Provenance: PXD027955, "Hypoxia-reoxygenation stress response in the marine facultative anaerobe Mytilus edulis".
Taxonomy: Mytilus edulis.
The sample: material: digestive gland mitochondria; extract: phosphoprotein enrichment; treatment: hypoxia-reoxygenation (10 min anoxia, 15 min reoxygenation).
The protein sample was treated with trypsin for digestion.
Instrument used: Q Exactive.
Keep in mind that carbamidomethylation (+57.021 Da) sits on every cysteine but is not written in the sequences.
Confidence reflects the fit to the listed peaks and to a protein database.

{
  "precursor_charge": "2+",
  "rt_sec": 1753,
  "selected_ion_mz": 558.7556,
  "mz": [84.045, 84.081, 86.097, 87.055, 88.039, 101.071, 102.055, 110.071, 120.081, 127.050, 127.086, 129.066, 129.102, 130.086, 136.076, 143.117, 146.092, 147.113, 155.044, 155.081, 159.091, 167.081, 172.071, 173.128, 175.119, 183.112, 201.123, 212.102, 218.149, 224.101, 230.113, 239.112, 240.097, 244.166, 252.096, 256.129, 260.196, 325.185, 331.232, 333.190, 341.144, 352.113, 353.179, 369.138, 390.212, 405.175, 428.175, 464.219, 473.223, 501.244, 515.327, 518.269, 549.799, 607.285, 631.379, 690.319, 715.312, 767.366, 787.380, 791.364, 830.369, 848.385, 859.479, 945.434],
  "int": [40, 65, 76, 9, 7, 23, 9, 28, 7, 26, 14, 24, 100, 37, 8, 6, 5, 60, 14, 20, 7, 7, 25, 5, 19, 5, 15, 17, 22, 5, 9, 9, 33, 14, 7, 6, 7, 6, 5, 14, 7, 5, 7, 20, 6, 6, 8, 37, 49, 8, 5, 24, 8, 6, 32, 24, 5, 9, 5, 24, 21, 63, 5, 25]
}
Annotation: y1 = 147.113 | y2 = 333.190 | y3 = 390.212 | y4 = 518.269 | y6 = 690.319 | y7 = 791.364 | y8 = 848.385 | y9 = 945.434 | y9^2 = 473.223 | b2 = 172.071 | y1-18 = 129.102 | y1-17 = 130.086 | y4-17 = 501.244 | y8-18 = 830.369 | y9-18^2 = 464.219 | b2-17 = 155.044 | b3-17 = 252.096 | internal PGT = 256.129 | internal PGTGD = 428.175 | imm(Q-17) = 84.045 | imm(K-17) = 84.081 | imm(N) = 87.055 | imm(D) = 88.039 | imm(Q) = 101.071 | imm(W) = 159.091
Rank 1: GNPGTGDQGWK
How sure: 0.99
Alternative assignments: nothing close
Share of listed intensity explained: 57% | Cleavages seen: 8 of 10 | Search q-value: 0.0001 | Protein's organism: Mytilus edulis | Measured neutral mass: 1115.497 Da | Order not fixed by the main ion series: G1-N2, G6-D7